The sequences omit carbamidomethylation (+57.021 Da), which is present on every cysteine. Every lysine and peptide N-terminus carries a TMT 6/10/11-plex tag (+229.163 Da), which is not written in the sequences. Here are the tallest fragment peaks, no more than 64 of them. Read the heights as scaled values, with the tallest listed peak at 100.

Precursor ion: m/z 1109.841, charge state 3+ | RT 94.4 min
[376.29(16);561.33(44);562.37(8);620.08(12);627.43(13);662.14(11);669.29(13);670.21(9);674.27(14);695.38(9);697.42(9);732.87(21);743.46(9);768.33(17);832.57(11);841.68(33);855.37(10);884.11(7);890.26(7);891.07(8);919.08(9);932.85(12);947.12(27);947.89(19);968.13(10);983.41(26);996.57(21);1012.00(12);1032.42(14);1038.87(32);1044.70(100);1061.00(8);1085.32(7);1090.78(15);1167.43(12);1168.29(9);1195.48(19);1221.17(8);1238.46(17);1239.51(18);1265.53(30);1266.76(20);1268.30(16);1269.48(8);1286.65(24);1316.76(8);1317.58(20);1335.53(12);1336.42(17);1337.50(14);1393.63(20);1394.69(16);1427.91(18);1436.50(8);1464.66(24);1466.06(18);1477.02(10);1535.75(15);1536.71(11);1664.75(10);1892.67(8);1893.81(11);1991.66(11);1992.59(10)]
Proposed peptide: GLQVDLQS(+79.97)DGAAAEDIVAS(+79.97)EQS(+79.97)LGQK, 95%
Matched intensity: 50% | Cleavages seen: 12 of 25 | Organism: Homo sapiens | Order not shown by the fragments: G1-V4, D5-L6, Q7-A11, A18-S22, G24-Q25
Ions assigned: y(3)+ 561.33, b(15)-H3PO4++ 841.68, y(8)+ or b(9)+ 1265.53, b(16)++ 947.12, b(12)+ or y(24)++ 1464.66, b(17)++ 996.57, b(12)++ 732.87, b(11)+ 1393.63, b(25)-H3PO4++ 1427.91, y(9)+ 1336.42, b(13)++ 768.33, y(1)+ 376.29, b(11)+ 13C 1394.69, b(13)+ 1535.75, y(17)++ or b(18)++ 1032.42, y(4)+ 674.27, y(9)+ 13C 1337.50, y(10)-H3PO4++ or y(9)++ 669.29, b(4)+ 627.43, b(23)-H3PO4++ 1335.53, y(14)++ 932.85, b(13)+ 13C 1536.71, y(12)++ or b(14)++ 832.57, y(15)++ 968.13, b(6)+ 855.37, b(25)++ 1477.02, b(14)+ 1664.75, y(5)-H3PO4+ 743.46, b(11)++ 697.42, y(15)-H3PO4++ 919.08, y(3)+ 13C 562.37, b(15)++ 890.26

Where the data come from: The sample was sourced from Homo sapiens. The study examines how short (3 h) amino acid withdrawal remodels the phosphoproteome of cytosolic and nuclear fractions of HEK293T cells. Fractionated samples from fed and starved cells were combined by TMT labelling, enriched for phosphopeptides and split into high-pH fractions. Nuclear/cytosolic fractionation; LysC/trypsin digestion, TMT labelling and pooling, Fe-NTA phosphopeptide enrichment, high-pH reversed-phase fractionation (6 fractions); nanoLC on Accucore150 C18, Orbitrap Fusion Lumos, SPS-MS3 TMT. Sample conditions: strain: HEK293T; material: cells; extract: phosphopeptide enrichment (Fe-NTA); fraction: 3. Proteolysis: trypsin. Tandem mass spectra were obtained on Orbitrap Fusion Lumos by means of CID fragmentation. Fragment m/z values are accurate only to about 0.5.